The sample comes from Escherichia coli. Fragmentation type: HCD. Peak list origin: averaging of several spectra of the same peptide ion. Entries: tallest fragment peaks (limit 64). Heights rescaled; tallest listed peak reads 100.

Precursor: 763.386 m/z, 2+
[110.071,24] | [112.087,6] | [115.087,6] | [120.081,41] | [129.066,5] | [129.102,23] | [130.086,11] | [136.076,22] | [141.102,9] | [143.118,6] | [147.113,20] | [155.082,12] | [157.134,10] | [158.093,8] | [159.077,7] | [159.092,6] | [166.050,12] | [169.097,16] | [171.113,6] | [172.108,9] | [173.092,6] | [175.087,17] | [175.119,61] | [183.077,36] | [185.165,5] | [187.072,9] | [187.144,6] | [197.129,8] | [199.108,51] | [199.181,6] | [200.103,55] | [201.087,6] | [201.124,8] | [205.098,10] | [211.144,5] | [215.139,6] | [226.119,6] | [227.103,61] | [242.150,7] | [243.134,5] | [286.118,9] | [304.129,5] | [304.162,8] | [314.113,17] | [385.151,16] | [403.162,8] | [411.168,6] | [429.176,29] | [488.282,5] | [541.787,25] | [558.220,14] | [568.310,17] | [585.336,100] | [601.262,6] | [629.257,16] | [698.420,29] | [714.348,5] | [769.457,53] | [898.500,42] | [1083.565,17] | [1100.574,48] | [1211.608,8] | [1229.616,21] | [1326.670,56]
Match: AQPEW[Oxidation]EALPAIER
Assignment confidence: very strong
Close rivals: none found
Organism: Escherichia coli
Peak assignments: 112.087 imm R-NH3 | 141.102 int PA-CO | 158.093 y1-NH3 | 159.092 imm W | 169.097 int PA | 172.108 a2 | 173.092 int EA-CO | 175.119 y1 | 183.077 b2-NH3 | 199.108 int PE-CO | 200.103 b2 | 201.087 int EA | 211.144 int LP | 215.139 int IE-CO | 226.119 int QP | 227.103 int PE | 243.134 int IE | 304.162 y2 | 385.151 int W[Oxidation]EA-H2O | 403.162 int W[Oxidation]EA | 411.168 int PEW[Oxidation]-H2O | 429.176 int PEW[Oxidation] | 488.282 y4 | 541.787 y9-H2O++ | 558.220 int PEW[Oxidation]E | 568.310 y5-NH3 | 585.336 y5 | 629.257 int PEW[Oxidation]EA | 698.420 y6 | 769.457 y7 | 898.500 y8 | 1100.574 y9 | 1211.608 y10-H2O | 1229.616 y10 | 1326.670 y11